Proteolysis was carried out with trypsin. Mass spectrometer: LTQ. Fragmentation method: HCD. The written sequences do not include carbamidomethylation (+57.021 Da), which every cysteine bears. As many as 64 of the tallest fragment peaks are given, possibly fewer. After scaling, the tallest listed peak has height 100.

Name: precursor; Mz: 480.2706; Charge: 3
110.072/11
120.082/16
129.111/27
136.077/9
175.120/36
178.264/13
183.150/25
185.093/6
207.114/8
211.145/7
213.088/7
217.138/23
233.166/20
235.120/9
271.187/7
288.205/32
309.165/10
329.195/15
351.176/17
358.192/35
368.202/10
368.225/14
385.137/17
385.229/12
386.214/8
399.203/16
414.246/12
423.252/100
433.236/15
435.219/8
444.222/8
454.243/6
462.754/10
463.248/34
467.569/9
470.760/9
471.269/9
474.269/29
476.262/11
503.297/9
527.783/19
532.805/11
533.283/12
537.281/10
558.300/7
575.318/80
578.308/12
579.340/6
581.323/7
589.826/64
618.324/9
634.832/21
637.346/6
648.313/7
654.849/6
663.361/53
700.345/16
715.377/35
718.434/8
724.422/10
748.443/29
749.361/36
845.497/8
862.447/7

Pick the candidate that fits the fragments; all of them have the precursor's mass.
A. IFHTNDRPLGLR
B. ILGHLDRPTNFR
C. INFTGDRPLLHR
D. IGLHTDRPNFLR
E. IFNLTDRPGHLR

IFNLTDRPGHLR (E).

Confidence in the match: firm, 99%
Peak annotations: immonium H 110.07, immonium F 120.08, y1 175.12, a2 233.17, y2 288.21, y6++ 368.23, p-H2O+++ 474.27, y8++ 476.26, y9++ 532.81, y5 579.34, y10++ 589.83, y11-NH3++ 654.85, y11++ 663.36